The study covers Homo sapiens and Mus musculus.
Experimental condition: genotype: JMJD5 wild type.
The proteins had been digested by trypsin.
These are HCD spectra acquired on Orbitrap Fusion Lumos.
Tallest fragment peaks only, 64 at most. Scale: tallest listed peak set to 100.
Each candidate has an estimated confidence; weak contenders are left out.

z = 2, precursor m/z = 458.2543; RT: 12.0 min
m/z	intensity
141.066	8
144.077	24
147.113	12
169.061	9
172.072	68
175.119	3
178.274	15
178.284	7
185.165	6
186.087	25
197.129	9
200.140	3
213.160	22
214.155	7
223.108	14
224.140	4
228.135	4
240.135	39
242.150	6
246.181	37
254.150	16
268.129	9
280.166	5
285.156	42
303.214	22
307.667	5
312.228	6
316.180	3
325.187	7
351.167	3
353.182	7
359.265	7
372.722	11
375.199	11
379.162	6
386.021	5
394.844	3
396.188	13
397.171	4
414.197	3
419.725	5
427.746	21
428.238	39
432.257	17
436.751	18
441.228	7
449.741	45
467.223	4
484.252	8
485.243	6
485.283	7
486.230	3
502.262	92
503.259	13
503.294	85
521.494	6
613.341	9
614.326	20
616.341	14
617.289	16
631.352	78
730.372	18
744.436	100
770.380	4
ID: (carb)-QLQAERK - highly likely, 85%
Mods: carbamylation on the N-terminus; Mass error: +0.7 ppm; Share of listed intensity explained: 52%; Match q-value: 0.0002; Measured neutral mass: 914.494 Da; Order not shown by the fragments: none
Marked peaks:
144.077	a(1)
147.113	y(1)
172.072	b(1)
214.155	internal-LQ-28
242.150	internal-LQ
268.129	b(2)-17
285.156	b(2)
303.214	y(2)
307.667	y(5)-17^2+
316.180	y(5)^2+
372.722	y(6)^2+
396.188	b(3)-17
432.257	y(3)
449.741	precursor-17^2+
467.223	b(4)-17
484.252	b(4)
485.283	y(4)-18
503.294	y(4)
613.341	y(5)-18
614.326	y(5)-17
631.352	y(5)
744.436	y(6)